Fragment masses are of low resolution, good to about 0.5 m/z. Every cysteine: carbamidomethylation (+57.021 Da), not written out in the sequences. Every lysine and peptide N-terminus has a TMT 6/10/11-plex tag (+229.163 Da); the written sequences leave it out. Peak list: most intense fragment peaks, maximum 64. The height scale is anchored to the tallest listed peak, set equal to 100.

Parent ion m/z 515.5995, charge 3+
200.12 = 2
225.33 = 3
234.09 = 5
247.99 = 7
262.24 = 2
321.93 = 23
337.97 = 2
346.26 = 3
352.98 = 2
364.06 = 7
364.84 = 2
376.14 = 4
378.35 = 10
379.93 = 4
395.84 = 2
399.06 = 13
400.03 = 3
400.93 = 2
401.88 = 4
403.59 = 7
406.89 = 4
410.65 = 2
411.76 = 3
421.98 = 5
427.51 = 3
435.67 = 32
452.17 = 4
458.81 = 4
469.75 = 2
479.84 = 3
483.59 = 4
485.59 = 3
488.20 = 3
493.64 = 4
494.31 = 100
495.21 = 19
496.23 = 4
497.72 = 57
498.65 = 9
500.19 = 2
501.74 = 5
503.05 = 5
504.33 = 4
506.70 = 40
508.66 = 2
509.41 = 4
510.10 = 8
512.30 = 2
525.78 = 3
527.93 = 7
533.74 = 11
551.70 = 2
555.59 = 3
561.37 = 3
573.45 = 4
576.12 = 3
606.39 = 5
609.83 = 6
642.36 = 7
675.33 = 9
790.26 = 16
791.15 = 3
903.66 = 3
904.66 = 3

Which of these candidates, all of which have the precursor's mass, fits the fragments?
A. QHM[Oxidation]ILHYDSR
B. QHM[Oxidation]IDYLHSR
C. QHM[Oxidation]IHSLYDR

B: QHM[Oxidation]IDYLHSR.

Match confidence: high
Assigned peaks:
mz,ion
494.31,y4-H2O
435.67,b5++
321.93,b3++
790.26,y6
399.06,y3
378.35,b4++
675.33,y5
791.15,y6 isotope
525.78,y8++
400.03,y3 isotope
512.30,y4
262.24,y2